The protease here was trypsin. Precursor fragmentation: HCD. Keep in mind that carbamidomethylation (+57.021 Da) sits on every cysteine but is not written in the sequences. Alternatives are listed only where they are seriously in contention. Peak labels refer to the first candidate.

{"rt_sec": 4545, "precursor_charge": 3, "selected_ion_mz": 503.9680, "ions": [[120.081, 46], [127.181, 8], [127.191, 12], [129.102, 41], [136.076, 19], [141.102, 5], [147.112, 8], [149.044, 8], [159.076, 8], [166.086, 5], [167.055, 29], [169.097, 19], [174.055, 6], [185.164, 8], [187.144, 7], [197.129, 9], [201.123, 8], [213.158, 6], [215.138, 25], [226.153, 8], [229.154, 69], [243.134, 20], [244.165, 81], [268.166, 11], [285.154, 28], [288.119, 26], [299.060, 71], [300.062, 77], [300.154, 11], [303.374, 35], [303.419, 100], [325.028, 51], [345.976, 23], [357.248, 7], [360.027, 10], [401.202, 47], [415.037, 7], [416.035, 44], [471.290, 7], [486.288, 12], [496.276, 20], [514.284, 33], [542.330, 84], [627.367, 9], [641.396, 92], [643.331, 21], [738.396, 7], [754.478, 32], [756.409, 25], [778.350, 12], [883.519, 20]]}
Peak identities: 641.40: y6 | 542.33: y5 | 244.17: y2 | 401.20: b4 | 129.10: y1-H2O | 514.28: b5 | 754.48: y7 | 285.15: int(VAN) | 288.12: int(TGE) | 756.41: b7 | 215.14: b2 | 883.52: y8 | 496.28: b5-H2O | 486.29: a5 | 300.15: int(GEI) | 197.13: b2-H2O | 627.37: b6 | 226.15: y2-H2O | 147.11: y1 | 738.40: b7-H2O | 471.29: y4 | 187.14: a2 | 357.25: y3
First choice: ITGEILEIVANLPK, 99%
Modified residues: none
Formula: C69H120N16O21
Precursor neutral mass: 1508.882 Da